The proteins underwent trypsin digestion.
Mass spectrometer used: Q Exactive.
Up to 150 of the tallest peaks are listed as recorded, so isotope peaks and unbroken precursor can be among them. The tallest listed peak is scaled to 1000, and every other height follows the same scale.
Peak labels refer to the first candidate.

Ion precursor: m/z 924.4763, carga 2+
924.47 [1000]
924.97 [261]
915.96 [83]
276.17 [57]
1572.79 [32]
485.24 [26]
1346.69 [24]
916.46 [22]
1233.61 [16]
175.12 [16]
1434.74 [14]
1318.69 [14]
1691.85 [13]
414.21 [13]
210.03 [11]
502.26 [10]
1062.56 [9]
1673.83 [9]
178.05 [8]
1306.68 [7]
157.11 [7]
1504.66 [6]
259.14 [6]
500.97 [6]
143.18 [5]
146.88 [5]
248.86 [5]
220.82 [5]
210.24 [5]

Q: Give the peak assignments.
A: 175.12 = y(1) +R | 276.17 = y(2) +T | 502.26 = y(4) +PE | 1062.56 = y(9) | 1306.68 = y(11) +ML | 1434.74 = y(12) +Q | 1691.85 = y(14) +QE | 414.21 = b(3) +RQE | 1233.61 = b(10) | 1346.69 = b(11) +I | 1572.79 = b(13) +PE | 1673.83 = b(14) +T | 157.11 = y(1)-H2O | 259.14 = y(2)-NH3 | 485.24 = y(4)-NH3 | 1318.69 = a(11) | 915.96 = parent-NH3 2+ | 924.47 = parent 2+ | 916.46 = parent-NH3 2+ iso1 | 924.97 = parent 2+ iso1

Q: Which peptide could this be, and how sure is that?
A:
* RQEQMLYGINIPETR (almost certain, 99%)

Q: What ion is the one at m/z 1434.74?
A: The ion observed at m/z 1434.74 is y(12). It represents the last 12 residues (QMLYGINIPETR), charge 1+.

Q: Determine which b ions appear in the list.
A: b3, b10, b11, b13 and b14.